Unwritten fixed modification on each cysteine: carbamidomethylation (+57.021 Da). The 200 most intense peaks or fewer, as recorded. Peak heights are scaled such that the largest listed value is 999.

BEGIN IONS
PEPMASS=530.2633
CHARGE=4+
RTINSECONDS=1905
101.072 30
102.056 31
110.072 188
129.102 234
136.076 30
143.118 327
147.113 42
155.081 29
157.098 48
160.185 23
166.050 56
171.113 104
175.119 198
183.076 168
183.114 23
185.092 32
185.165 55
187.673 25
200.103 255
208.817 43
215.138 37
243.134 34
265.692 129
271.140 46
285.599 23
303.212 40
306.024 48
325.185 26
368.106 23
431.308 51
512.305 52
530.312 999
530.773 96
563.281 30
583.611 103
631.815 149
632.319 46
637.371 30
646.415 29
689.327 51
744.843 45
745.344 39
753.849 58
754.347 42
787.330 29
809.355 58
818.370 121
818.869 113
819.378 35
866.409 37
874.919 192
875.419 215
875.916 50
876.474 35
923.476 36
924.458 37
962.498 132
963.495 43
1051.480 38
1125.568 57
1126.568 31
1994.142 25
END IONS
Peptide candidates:
1) AQAVLEEDHYGMEDVKKR (high, 99%)
Monoisotopic mass: 2117.0212 Da; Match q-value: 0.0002; Source protein: Lon protease homolog, mitochondrial (LONP1, P36776); Position in protein: 483-500; Precursor neutral mass: 2117.024 Da
Annotated peaks:
101.07  imm. Q
102.06  imm. E
110.07  imm. H
136.08  imm. Y
143.12  int AV-CO
171.11  int AV
175.12  y1
183.08  b2-NH3
200.10  b2
215.14  int LE-CO
243.13  int LE
265.69  y4^2
271.14  b3
303.21  y2
431.31  y3
563.28  y9^2
583.61  y14^3
631.82  y10^2
632.32  y10^2 iso1
689.33  y11^2
744.84  y12-H2O^2
745.34  y12-H2O^2 iso1
753.85  y12^2
754.35  y12^2 iso1
809.36  y13-H2O^2
818.37  y13^2
818.87  y13^2 iso1
866.41  y14-NH3^2
874.92  y14^2
875.42  y14^2 iso1
875.92  y14^2 iso2
924.46  y15^2
962.50  y8
963.50  y8 iso1
1125.57  y9
1126.57  y9 iso1

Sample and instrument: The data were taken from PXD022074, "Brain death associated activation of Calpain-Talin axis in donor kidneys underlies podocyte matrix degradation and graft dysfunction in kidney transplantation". This sample is of Homo sapiens origin. The sample: run type: fraction series; material: kidney cortex biopsy, pooled; fraction: gel slice 12. Enzyme: trypsin. Instrument used: Q Exactive HF.